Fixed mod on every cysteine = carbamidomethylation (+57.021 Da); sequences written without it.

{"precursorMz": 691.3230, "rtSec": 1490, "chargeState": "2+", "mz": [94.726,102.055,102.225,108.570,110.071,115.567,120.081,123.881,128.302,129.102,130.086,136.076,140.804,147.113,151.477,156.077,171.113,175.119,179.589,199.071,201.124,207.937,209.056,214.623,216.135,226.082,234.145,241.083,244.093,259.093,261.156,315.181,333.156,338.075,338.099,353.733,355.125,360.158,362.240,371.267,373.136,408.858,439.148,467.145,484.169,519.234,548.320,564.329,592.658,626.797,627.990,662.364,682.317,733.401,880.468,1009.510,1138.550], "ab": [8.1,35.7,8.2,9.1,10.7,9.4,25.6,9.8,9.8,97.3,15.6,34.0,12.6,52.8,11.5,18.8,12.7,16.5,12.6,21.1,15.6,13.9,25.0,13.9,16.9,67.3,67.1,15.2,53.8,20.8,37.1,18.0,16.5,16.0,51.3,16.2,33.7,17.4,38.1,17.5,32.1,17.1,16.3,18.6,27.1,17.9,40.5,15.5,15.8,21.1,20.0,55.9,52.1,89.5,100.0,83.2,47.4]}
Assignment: ENEEFANWKSK [0.99]
Mods: none
Molecular formula: C61H88N16O21
Monoisotopic mass: 1380.6310 Da
Precursor mass error: +0.3 ppm
Share of listed intensity explained: 68%
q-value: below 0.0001
Measured neutral mass: 1380.631 Da
Order taken from the database: none
Fragment ions: 147.113 is y1 +K; 234.145 is y2 +S; 362.240 is y3 +K; 548.320 is y4 +W; 662.364 is y5 +N; 733.401 is y6 +A; 880.468 is y7 +F; 1009.510 is y8 +E; 1138.550 is y9 +E; 626.797 is y10(2+) +N; 244.093 is b2 +EN; 373.136 is b3 +E; 129.102 is y1-H2O; 130.086 is y1-NH3; 216.135 is y2-H2O; 226.082 is b2-H2O; 355.125 is b3-H2O; 484.169 is b4-H2O; 102.055 is a1; 682.317 is precursor-H2O(2+); 241.083 is internal-EE-H2O; 259.093 is internal-EE; 315.181 is internal-WK; 333.156 is internal-FAN; 519.234 is internal-FANW; 120.081 is immonium F

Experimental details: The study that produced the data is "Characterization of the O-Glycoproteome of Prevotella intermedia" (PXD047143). The sample was taken from Prevotella intermedia ATCC 25611 = DSM 20706. Recorded for this sample: strain: ATCC 25611. Digestion of the proteins employed trypsin. The instrument in this experiment was Orbitrap Fusion Lumos.